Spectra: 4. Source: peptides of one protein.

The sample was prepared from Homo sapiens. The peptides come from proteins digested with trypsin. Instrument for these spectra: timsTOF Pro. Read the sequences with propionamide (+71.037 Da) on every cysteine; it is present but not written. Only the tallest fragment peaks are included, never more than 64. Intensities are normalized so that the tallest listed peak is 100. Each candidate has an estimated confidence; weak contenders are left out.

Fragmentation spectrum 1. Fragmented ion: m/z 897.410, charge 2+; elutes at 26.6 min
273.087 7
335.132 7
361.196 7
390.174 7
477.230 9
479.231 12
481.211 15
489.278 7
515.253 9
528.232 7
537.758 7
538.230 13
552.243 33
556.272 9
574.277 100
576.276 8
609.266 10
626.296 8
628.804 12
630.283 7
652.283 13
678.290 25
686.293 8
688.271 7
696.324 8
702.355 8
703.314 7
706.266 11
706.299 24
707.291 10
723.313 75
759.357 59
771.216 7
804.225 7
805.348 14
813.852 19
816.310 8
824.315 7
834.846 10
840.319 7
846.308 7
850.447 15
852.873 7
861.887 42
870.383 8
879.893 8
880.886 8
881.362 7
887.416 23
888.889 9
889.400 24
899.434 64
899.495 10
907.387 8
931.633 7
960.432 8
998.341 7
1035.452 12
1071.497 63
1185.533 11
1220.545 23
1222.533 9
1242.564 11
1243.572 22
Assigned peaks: y3 at 477.230, internal-PGYY at 481.211, internal-PGYYG at 538.230, b5 at 552.243, y4 at 574.277, b6 at 609.266, y12 2+ at 703.314, b7 at 723.313, y6 at 759.357, y15-H2O 2+ at 852.873, y15 2+ at 861.887, y7-NH3 at 870.383, y7 at 887.416, parent-NH3 2+ at 888.889, b9 at 907.387, b10 at 1035.452, y9 at 1071.497, y10 at 1185.533, b12 at 1220.545, y11 at 1242.564
Best candidate: APGYYGNPSQGQPCQR, very high

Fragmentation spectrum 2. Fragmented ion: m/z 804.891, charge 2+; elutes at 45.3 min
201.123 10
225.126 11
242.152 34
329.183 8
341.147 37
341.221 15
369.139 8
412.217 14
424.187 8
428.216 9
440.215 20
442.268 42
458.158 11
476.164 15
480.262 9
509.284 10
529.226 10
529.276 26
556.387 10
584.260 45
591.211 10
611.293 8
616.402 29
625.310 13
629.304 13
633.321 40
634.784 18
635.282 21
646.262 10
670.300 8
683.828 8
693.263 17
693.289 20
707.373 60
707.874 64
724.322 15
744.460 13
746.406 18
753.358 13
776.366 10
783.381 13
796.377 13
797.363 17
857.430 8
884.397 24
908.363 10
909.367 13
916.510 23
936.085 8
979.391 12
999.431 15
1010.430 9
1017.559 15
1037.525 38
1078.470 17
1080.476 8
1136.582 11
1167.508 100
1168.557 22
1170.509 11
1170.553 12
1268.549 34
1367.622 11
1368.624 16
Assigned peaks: b2-NH3 at 225.126, b2 at 242.152, internal-QVT at 329.183, b3 at 341.221, b4 at 442.268, y10 2+ at 584.260, y4 at 611.293, y11 2+ at 634.784, y11 2+ isotope at 635.282, b7-H2O at 707.373, parent-NH3 2+ at 796.377, y6 at 797.363, y7 at 884.397, y8 at 999.431, y10 at 1167.508, y11 at 1268.549, y12 at 1367.622, y12 isotope at 1368.624
Best candidate: LQVTPADSGEYVCR, very high

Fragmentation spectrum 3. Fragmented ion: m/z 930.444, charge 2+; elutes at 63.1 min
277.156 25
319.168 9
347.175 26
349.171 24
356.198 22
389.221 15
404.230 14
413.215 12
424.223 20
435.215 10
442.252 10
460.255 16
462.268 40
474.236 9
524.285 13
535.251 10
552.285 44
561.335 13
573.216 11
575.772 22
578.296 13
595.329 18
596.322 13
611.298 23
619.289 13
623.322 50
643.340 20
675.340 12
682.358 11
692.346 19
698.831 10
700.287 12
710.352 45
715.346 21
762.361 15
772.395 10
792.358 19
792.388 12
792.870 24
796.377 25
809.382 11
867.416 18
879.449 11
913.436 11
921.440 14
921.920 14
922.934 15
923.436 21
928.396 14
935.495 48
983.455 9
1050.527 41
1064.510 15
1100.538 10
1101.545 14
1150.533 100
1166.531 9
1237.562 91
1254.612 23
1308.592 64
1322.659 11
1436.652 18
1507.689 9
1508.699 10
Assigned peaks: b2 at 277.156, internal-FQA at 347.175, y2 at 349.171, internal-IFQ at 389.221, b3 at 424.223, internal-IFQA at 460.255, a4 at 524.285, b4-NH3 at 535.251, b4 at 552.285, y10 2+ at 575.772, a5 at 595.329, y4 at 611.298, y11 2+ at 619.289, b5 at 623.322, a6 at 682.358, b6-H2O at 692.346, b6 at 710.352, y14 2+ at 792.358, y6 at 796.377, y7 at 867.416, parent-H2O 2+ at 921.440, parent-NH3 2+ at 921.920, b10 at 1064.510, y10 at 1150.533, y11 at 1237.562, y12 at 1308.592, y13 at 1436.652
Best candidate: YIFQASPADAGQYVCR, very high

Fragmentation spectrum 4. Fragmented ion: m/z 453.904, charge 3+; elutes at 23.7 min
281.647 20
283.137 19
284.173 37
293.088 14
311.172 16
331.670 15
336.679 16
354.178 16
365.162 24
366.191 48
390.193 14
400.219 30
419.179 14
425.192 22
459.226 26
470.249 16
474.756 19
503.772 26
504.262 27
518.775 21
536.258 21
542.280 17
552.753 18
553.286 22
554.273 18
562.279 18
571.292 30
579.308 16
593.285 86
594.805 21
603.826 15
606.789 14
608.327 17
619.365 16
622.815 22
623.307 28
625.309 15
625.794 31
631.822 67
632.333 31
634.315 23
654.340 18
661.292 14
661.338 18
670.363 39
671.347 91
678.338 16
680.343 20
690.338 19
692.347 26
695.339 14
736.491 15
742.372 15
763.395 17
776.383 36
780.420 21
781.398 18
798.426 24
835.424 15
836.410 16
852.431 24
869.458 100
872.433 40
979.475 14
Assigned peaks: b3 at 283.137, y2 at 284.173, b4 at 354.178, internal-AQVT at 400.219, internal-TWH at 425.192, y3 at 470.249, y8 2+ at 503.772, y4-H2O at 553.286, y4-NH3 at 554.273, b6 at 562.279, y4 at 571.292, y10-NH3 2+ at 594.805, y11-H2O 2+ at 622.815, y11-NH3 2+ at 623.307, y11 2+ at 631.822, y5 at 670.363, b7 at 690.338, y6-H2O at 780.420, y6-NH3 at 781.398, y6 at 798.426, y7-NH3 at 852.431, y7 at 869.458, b9-H2O at 872.433
Best candidate: PGQAHAQVTWHK, very high

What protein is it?
Basement membrane-specific heparan sulfate proteoglycan core protein (HSPG2, P98160).